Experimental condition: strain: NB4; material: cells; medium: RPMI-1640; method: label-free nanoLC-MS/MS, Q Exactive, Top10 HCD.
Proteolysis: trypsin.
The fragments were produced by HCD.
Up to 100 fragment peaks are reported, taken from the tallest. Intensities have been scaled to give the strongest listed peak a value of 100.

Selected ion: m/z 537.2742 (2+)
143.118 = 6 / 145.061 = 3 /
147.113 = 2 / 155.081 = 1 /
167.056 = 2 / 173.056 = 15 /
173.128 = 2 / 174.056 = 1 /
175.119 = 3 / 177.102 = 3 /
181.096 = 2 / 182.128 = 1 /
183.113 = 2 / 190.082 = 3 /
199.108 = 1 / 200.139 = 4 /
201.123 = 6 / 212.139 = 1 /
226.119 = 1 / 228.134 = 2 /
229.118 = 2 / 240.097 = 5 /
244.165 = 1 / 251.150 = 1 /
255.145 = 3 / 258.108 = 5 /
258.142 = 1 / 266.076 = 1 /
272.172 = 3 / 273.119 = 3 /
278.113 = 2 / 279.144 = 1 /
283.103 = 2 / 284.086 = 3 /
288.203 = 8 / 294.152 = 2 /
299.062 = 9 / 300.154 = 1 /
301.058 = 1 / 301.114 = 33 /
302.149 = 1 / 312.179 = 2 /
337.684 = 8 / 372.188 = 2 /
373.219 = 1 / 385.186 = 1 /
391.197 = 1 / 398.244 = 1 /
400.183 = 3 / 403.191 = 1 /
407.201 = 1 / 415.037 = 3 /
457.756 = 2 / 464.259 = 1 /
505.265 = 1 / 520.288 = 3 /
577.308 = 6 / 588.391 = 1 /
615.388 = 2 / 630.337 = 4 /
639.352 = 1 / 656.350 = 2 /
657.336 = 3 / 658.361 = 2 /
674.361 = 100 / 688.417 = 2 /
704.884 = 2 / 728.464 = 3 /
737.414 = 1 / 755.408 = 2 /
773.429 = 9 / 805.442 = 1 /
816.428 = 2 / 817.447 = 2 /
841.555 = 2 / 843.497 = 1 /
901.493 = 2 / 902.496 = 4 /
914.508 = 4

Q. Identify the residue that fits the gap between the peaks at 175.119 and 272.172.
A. The difference is 97.053, which corresponds to proline (P), residue mass 97.053.

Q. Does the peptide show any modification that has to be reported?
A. Yes, it has carbamylation on the N-terminus.

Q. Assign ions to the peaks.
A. {"y6": 674.36, "b2": 301.11, "b1": 173.06, "y7": 773.43, "y6 2+": 337.68, "y5": 577.31, "int QV-CO": 200.14, "y1": 175.12, "a2": 273.12, "y6-NH3": 657.34, "b3": 400.18, "y2": 272.17, "y2-NH3": 255.15, "y4": 520.29, "a1": 145.06, "b2-NH3": 284.09, "b2-H2O": 283.10, "y6-H2O": 656.35, "a3": 372.19, "y8": 901.49, "int QV": 228.13, "int TP-H2O": 181.10, "int PG": 155.08, "y3": 373.22, "int PGF": 302.15, "int TP": 199.11}

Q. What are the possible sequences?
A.
1. (+43.01)-EQVPGFTPR (prob. 0.99)

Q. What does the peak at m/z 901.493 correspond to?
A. m/z 901.493 is due to y8, that is, the last 8 residues (QVPGFTPR), charge 1+.